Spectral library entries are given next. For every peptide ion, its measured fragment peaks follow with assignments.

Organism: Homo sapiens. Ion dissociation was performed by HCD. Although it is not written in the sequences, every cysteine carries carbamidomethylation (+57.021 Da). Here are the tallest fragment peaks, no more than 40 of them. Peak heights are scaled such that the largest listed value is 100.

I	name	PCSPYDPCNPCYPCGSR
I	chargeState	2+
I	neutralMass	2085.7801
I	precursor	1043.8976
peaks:
115.087[10] 138.055[16] 143.070[17]
167.081[10] 168.066[4] 175.119[4][y1]
204.086[13] 230.095[19][a2] 254.113[29]
258.090[52][b2] 319.173[3][y3] 330.143[4]
345.122[45][b3] 345.161[3] 372.134[8][internal PCN]
376.151[19][internal PYD] 439.217[4] 445.171[10]
463.180[19][internal SPYD] 576.255[60][y5] 605.237[7][b5]
684.264[4][y11^2] 702.253[7][b6-H2O] 720.264[49][b6]
739.316[9][y6] 871.834[4][y14^2] 872.329[7][y14^2 M+1]
910.122[6] 915.860[4] 933.199[6]
940.432[5] 996.401[63][y8] 1015.340[4]
1074.365[3][b9-NH3] 1110.446[13][y9] 1367.526[100][y11]
1482.525[12] 1742.643[9] 1744.669[3]
1829.695[4][y15]
END
Reliability: secure, 99%

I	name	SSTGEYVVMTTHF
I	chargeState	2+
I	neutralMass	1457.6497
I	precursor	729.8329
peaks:
110.072[41][H immonium] 129.066[15] 136.076[30][Y immonium]
147.077[14][a2] 159.077[24][internal TG] 187.072[15][internal GE]
235.144[14] 239.114[30][internal TH] 240.098[13]
258.108[21][b3-H2O] 270.109[44][internal TGE-H2O] 285.135[53][y2-H2O]
288.120[29][internal TGE] 293.114[17][internal EY] 303.146[100][y2]
340.162[13][internal TTH] 350.135[25][internal GEY] 399.182[21]
404.194[32][y3] 426.162[22] 433.172[14]
446.274[27] 451.181[17][internal TGEY] 471.201[15][internal MTTH]
477.243[20] 505.240[47][y4] 532.237[12]
542.279[14] 570.274[22] 576.310[14]
584.298[19] 636.282[69][y5] 689.404[15]
712.388[16] 717.336[15][y6-H2O] 735.350[90][y6]
788.471[21] 834.419[43][y7] 997.482[48][y8]
1183.541[16][y10]
END
Reliability: secure, 99%

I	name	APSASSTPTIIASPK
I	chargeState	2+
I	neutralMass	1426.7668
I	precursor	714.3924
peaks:
129.103[8][y1-H2O] 131.082[7] 136.076[7]
141.103[38][a2] 147.113[7][y1] 167.081[20][internal PS-H2O]
169.097[22][b2] 185.092[25][internal PS] 187.072[7]
238.119[56][b3-H2O] 244.166[33][y2] 256.129[40][b3]
294.952[17] 307.141[15] 309.155[8][b4-H2O]
325.152[22] 327.166[8][b4] 331.198[29][y3]
343.161[16][internal PSAS] 384.227[6][y4-H2O] 399.260[16][internal TIIA]
402.236[8][y4] 414.201[8][b5] 436.219[7]
468.280[26] 486.291[7] 515.318[21][y5]
581.364[15] 679.377[8] 696.392[9]
729.448[6][y7] 808.493[7][y8-H2O] 826.505[100][y8]
927.558[23][y9] 1014.584[48][y10] 1083.625[6]
1101.613[59][y11] 1172.648[21][y12] 1241.667[9][y13-H2O]
1259.684[49][y13]
END
Reliability: secure, 99%

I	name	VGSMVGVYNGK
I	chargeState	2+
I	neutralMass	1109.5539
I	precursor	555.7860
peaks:
104.053[19][M immonium] 120.081[16] 127.087[29]
129.102[29][a2] 130.086[10][y1-NH3] 136.076[36][Y immonium]
143.082[17] 147.113[18][y1] 157.097[37][b2]
175.090[19] 175.119[17] 191.085[14][internal SM-CO]
203.121[12] 204.134[16][y2] 219.080[14][internal SM]
226.119[21][b3-H2O] 244.129[43][b3] 258.089[14][internal GSM-H2O]
276.102[10][internal GSM] 281.160[14] 283.141[13]
299.171[17] 301.151[12][y3-NH3] 318.178[28][y3]
329.117[16] 347.174[13][a4] 357.159[12][b4-H2O]
357.249[11] 375.169[19][b4] 464.215[14][y4-NH3]
481.240[43][y4] 580.311[11][y5] 620.307[9][y6-NH3]
637.330[100][y6] 696.349[10] 736.398[58][y7]
867.441[12][y8] 907.458[14] 954.477[12][y9]
1011.492[27][y10]
END
Reliability: secure, 99%

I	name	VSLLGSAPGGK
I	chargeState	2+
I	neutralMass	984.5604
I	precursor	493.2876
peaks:
101.071[4] 110.071[4] 120.081[25]
122.081[3] 129.102[8][y1-H2O] 130.086[4][y1-NH3]
147.113[6][y1] 155.081[3][internal PG] 159.113[14][a2]
169.097[9][b2-H2O] 173.128[14][internal SL-CO] 183.149[6]
187.108[36][b2] 199.180[18][internal LL-CO] 201.123[9][internal SL]
204.134[7][y2] 211.144[3] 212.103[4][internal PGG]
227.175[5][internal LL] 230.113[5] 261.155[9][y3]
267.108[3] 282.181[51][b3-H2O] 300.191[11][b3]
326.854[5] 340.198[9][y4-H2O] 358.208[100][y4]
385.281[3] 429.245[12][y5] 441.252[3]
461.247[4] 489.778[6] 516.278[11][y6]
555.289[5][y7-H2O] 573.299[92][y7] 598.305[5]
686.382[51][y8] 768.408[4] 799.466[15][y9]
886.499[13][y10]
END
Reliability: secure, 99%